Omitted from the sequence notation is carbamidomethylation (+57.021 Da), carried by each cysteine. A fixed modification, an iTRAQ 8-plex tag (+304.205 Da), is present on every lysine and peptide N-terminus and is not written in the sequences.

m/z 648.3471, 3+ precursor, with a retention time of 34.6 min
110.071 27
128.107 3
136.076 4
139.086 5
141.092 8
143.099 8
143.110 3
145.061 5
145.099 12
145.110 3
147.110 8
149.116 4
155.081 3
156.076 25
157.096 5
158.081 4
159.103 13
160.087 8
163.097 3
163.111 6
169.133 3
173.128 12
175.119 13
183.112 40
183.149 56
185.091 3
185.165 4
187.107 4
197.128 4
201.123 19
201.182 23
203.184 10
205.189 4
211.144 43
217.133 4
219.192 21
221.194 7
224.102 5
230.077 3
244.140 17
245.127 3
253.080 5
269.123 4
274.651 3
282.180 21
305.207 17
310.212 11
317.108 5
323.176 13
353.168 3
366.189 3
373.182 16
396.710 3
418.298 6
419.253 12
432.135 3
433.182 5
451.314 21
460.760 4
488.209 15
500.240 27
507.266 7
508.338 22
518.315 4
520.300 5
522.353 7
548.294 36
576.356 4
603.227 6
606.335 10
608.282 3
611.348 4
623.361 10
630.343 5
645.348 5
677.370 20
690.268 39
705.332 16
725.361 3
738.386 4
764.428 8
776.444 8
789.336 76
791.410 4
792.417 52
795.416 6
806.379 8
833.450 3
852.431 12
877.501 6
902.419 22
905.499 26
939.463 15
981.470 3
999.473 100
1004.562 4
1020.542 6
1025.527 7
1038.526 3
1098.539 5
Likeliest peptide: NEPFIVSGGDDGK
Estimated probability: 99%
PTMs: only the fixed ones
Precursor error: -3.2 ppm
Matched intensity: 21%
Cleavages seen: 12 of 12
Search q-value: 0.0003
Measured neutral mass: 1942.019 Da
Peak assignments: [(451.314, "y1"), (508.338, "y2"), (623.361, "y3"), (738.386, "y4"), (795.416, "y5"), (852.431, "y6"), (939.463, "y7"), (1038.526, "y8"), (419.253, "b1"), (548.294, "b2"), (645.348, "b3"), (792.417, "b4"), (905.499, "b5"), (1004.562, "b6"), (606.335, "y3-NH3"), (520.300, "a2"), (877.501, "a5"), (230.077, "GGD internal"), (317.108, "SGGD internal")]

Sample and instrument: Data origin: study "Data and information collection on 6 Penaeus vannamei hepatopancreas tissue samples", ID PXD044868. Origin (species): Penaeus vannamei. Sample conditions: material: hepatopancreas; treatment: white spot syndrome virus infection; time: 12 h post infection. The protease used was trypsin. Instrument used: Q Exactive HF.